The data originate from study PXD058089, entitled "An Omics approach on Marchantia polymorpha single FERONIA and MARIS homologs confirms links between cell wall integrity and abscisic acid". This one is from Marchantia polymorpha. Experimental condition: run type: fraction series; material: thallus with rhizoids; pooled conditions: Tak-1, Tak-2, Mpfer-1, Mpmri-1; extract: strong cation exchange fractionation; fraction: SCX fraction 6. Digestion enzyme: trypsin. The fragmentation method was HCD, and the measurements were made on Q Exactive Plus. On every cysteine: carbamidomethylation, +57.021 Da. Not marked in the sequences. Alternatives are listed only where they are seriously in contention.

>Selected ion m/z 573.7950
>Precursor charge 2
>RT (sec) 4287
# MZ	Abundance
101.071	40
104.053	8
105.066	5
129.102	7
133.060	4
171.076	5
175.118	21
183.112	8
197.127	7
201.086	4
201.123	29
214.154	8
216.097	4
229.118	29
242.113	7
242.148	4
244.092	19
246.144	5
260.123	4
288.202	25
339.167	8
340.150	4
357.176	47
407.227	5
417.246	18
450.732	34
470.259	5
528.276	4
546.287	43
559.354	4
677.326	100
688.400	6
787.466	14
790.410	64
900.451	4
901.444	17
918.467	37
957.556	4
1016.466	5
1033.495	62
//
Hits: {"IDQLMEELR": 0.99}
Modified residues: none
Chemical formula: C48H83N13O17S
Mass error: +0.3 ppm
Bonds covered: 8 of 8
Protein match: Kinesin-like calmodulin-binding protein (AXG93_4225s1170, A0A176WSK4)
Position in protein: 802-810
Precursor neutral mass: 1145.575 Da
Order not fixed by the main ion series: none
What each peak is: 677.33 y5, 790.41 y6, 1033.50 y8, 357.18 b3, 546.29 y4, 101.07 immonium Q, 918.47 y7, 450.73 y7-18^2, 229.12 b2, 201.12 a2, 288.20 y2, 175.12 y1, 244.09 int. DQ, 417.25 y3, 901.44 y7-17, 214.15 int. QL-28, 339.17 y5^2, 104.05 immonium M, 470.26 b4, 1016.47 y8-17, 528.28 y4-18, 242.15 int. QL, 900.45 y7-18, 216.10 int. DQ-28, 340.15 b3-17